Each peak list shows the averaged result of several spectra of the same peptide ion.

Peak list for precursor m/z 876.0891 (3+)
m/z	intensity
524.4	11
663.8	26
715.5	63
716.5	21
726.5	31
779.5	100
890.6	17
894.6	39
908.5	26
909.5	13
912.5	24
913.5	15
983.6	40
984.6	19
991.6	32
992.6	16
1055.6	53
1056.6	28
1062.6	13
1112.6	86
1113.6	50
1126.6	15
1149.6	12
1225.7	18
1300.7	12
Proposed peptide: AFHEQLSVAEITSSAFEPASMM(+15.99)VK
How sure: low
Competing matches: AFHEQLSVAEITSSAFEPASM(+15.99)MVK (low)
Localization is not certain.
Peak identities for the leading candidate: [(524.4, "y4"), (663.8, "b12++"), (726.5, "b6"), (779.5, "y7"), (890.6, "y8-H2O"), (894.6, "b8-H2O"), (908.5, "y8"), (909.5, "y8 iso1"), (912.5, "b8"), (913.5, "b8 iso1"), (983.6, "b9"), (984.6, "b9 iso1"), (1055.6, "y9"), (1056.6, "y9 iso1"), (1062.6, "y20-H2O++"), (1112.6, "b10"), (1113.6, "b10 iso1"), (1126.6, "y10"), (1225.7, "b11"), (1300.7, "y12")]

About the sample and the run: The analysed material came from Zea mays. For these spectra the fragmentation method was HCD. The fragment scans are low resolution (about ±0.5 m/z).